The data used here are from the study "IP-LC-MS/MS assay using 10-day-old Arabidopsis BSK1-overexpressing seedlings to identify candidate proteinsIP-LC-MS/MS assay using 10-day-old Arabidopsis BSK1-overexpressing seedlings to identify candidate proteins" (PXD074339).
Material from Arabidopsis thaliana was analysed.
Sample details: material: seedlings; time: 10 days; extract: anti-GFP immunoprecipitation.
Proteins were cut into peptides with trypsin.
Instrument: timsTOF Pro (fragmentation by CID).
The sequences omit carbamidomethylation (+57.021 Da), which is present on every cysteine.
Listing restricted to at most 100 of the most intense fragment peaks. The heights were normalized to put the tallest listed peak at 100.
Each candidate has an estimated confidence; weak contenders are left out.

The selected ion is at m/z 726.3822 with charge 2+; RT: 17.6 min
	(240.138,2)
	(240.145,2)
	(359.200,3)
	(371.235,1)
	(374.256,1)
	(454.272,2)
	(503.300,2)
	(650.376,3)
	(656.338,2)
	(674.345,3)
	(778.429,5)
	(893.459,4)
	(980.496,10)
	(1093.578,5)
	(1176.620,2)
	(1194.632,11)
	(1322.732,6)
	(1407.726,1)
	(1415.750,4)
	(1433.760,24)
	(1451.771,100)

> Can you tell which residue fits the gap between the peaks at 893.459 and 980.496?
A difference of 87.037 is observed; it matches serine (S), residue mass 87.032.

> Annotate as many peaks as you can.
- b2-18, 240.138
- b3, 359.200
- y3, 374.256
- b4-18, 454.272
- y4, 503.300
- y5, 650.376
- b6-18, 656.338
- b6, 674.345
- y6, 778.429
- y7, 893.459
- y8, 980.496
- y9, 1093.578
- y10-18, 1176.620
- y10, 1194.632
- y11, 1322.732
- p, 1451.771

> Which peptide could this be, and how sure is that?
1. EKTLSDQFEAKR, probability 99%

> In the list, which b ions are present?
b3 and b6.